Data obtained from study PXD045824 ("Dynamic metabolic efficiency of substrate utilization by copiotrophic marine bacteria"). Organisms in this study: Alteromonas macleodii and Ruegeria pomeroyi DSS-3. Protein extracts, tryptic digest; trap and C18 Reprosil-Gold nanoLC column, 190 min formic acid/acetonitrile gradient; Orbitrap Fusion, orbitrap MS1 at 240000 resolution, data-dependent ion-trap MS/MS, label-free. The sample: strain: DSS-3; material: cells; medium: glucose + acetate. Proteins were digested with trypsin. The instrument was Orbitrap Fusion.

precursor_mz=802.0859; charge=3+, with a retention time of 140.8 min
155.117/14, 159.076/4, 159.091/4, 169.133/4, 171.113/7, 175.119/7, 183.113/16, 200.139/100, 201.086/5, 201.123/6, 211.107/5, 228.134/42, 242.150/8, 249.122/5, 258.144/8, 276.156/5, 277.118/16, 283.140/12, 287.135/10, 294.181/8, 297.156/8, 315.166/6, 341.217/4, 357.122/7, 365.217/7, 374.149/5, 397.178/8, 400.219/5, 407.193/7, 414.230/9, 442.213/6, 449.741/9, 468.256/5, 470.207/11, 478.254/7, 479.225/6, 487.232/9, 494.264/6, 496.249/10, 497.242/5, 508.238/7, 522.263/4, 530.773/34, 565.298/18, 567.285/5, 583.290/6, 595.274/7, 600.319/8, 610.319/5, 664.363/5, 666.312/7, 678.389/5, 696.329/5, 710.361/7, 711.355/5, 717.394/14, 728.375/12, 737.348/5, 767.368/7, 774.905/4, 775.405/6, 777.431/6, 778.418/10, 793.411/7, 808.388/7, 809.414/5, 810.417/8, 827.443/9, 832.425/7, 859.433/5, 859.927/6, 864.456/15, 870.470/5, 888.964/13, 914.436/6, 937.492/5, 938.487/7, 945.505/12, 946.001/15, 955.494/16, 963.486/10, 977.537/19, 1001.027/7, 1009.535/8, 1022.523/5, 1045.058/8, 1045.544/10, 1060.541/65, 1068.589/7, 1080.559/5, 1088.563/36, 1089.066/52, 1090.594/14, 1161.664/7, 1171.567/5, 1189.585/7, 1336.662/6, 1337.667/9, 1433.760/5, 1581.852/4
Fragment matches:
ion	m/z
y2+	294.181
y3+	365.217
y3++	183.113
y4+	494.264
y5+	565.298
y6+	664.363
y7+	778.418
y9+	963.486
y10+	1060.541
y10++	530.773
y11+	1189.585
y12+	1336.662
b3+	374.149
b4+	487.232
b5+	600.319
b6+	728.375
b7+	827.443
b9+	955.494
b10+	1068.589
y10-NH3++	522.263
y11-H2O+	1171.567
b3-NH3+	357.122
b4-NH3+	470.207
b5-NH3+	583.290
b6-H2O+	710.361
b6-NH3+	711.355
b7-NH3+	810.417
b9-H2O+	937.492
internal-AGL	242.150
internal-PGQ	283.140
internal-NIL	341.217
internal-PGQNV	496.249
internal-PGQNVA	567.285
y12+ 13C	1337.667
First choice: QMNILQVAGLFEPGQNVAEAFK (prob. 99%)
Calculated monoisotopic mass: 2403.2257 Da; Precursor mass error: +4.2 ppm; Share of listed intensity explained: 35%; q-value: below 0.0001; Protein: Na(+)-translocating NADH-quinone reductase subunit C (nqrC, Q5LLI9); Location: 59-80
Probable co-eluting peptide: NISAQLIDDVRGVTLAAASTMEK, 3+, precursor 801.75. Ions: b2+ 228.134, y2+ 276.156, b3+ 315.166, y3+ 407.193, y5+ 595.274, y6+ 666.312, y7+ 737.348, y8+ 808.388, y10+ 1022.523